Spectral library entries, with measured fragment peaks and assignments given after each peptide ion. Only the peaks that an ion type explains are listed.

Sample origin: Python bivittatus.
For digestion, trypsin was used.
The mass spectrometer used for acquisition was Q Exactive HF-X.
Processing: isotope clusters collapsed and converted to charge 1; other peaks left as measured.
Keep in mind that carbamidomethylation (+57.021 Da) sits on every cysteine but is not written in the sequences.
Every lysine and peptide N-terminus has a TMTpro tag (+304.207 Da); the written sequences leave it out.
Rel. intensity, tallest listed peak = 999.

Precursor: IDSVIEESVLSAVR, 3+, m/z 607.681
	(175.119,179) y1
	(215.139,48) int. IE-CO
	(231.098,23) int. EE-CO
	(241.082,57) int. EE-H2O
	(243.134,110) int. IE
	(257.161,42) y2-NH3
	(259.093,51) int. EE
	(274.188,38) y2
	(305.215,23) cleaved tag
	(345.225,81) y3
	(418.299,81) b1
	(432.257,284) y4
	(533.326,174) b2
	(545.341,486) y5
	(602.348,136) b3-H2O
	(620.358,467) b3
	(644.410,166) y6
	(691.432,150) a4
	(701.416,114) b4-H2O
	(713.431,24) y7-H2O
	(719.427,999) b4
	(731.441,373) y7
	(804.517,25) a5
	(832.511,408) b5
	(842.474,61) y8-H2O
	(860.484,306) y8
	(961.553,105) b6
	(971.516,99) y9-H2O
	(989.527,351) y9
	(1102.611,83) y10
	(1159.617,102) b8-H2O
Chance of being right: 99%

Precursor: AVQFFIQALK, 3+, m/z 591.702
	(120.081,999) F immonium
	(200.103,75) int. QA
	(305.215,200) cleaved tag
	(376.251,105) b1
	(451.320,585) y1
	(475.320,327) b2
	(564.405,387) y2
	(603.380,544) b3
	(635.442,245) y3
	(722.451,67) a4
	(746.474,96) y4-NH3
	(750.448,819) b4
	(763.501,134) y4
	(897.516,433) b5
	(1010.603,67) b6
Chance of being right: 99%